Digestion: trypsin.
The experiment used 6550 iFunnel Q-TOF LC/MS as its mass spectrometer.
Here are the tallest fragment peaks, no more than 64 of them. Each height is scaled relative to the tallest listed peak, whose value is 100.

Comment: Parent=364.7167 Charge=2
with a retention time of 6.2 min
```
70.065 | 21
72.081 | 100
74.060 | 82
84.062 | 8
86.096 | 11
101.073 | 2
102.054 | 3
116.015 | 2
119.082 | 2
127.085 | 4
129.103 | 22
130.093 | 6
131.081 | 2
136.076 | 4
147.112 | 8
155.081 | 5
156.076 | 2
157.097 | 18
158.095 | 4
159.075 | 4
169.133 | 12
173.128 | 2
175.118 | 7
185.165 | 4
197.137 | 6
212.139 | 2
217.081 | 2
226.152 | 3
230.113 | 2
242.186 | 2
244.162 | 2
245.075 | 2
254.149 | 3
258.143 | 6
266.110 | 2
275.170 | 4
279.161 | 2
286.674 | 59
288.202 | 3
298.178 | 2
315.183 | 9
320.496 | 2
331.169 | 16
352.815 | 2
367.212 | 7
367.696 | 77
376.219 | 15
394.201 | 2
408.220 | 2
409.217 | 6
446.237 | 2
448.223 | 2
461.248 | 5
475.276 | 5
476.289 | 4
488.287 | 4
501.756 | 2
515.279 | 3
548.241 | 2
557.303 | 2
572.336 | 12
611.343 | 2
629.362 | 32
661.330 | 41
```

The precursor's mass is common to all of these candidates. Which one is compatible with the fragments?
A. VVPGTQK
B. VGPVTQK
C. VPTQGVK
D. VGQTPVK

Candidate B: VGPVTQK. Matched b and y ions by option: 5 for A, 9 for B, 4 for C and 6 for D.

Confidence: high
Annotated peaks: {"72.081": "immonium V", "74.060": "immonium T", "286.674": "y5²⁺", "629.362": "y6", "129.103": "a2", "70.065": "immonium P", "157.097": "b2", "376.219": "y3", "572.336": "y5", "315.183": "y6²⁺", "147.112": "y1", "258.143": "y2-NH3", "155.081": "internal-GP", "127.085": "internal-GP-CO", "275.170": "y2", "254.149": "b3", "226.152": "a3", "298.178": "internal-PVT", "230.113": "internal-TQ", "611.343": "y6-H2O"}